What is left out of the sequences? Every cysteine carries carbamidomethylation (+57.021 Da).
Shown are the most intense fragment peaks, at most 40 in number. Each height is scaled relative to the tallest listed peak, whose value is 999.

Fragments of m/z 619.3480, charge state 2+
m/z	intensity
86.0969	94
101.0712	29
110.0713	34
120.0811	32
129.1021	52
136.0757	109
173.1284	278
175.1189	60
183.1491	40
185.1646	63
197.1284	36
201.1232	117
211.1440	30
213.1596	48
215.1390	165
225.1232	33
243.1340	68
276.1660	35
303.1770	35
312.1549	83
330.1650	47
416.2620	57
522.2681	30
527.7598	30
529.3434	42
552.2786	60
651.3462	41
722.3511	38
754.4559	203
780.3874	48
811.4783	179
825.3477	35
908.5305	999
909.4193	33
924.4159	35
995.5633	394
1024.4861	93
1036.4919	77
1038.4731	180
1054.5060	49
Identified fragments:
175.1189	y1+ +R
303.1770	y2+ +Q
416.2620	y3+ +I
529.3434	y4+ +I
754.4559	y6+ +PQ
811.4783	y7+ +G
908.5305	y8+ +P
995.5633	y9+ +S
243.1340	b2+ +EI
330.1650	b3+ +S
225.1232	b2-H2O+
312.1549	b3-H2O+
215.1390	a2+
173.1284	internal IS-CO
201.1232	internal IS
86.0969	L/I immonium
101.0712	Q immonium
Top hit: EISPGPQIIQR (confidence 99%)
Precursor error: -1.0 ppm
Share of listed intensity explained: 70%

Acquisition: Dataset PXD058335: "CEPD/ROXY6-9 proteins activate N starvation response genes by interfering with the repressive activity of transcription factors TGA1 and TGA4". In terms of species, the sample is from Arabidopsis thaliana. Sample details: strain: Col-0; material: root; treatment: biotin 150 µM, 1 h; extract: streptavidin pull-down of biotinylated proteins. Enzyme: trypsin. Tandem mass spectra were obtained on Q Exactive HF. These are deconvoluted peaks, so an ion of higher charge, the precursor included, can appear at its 1+ m/z.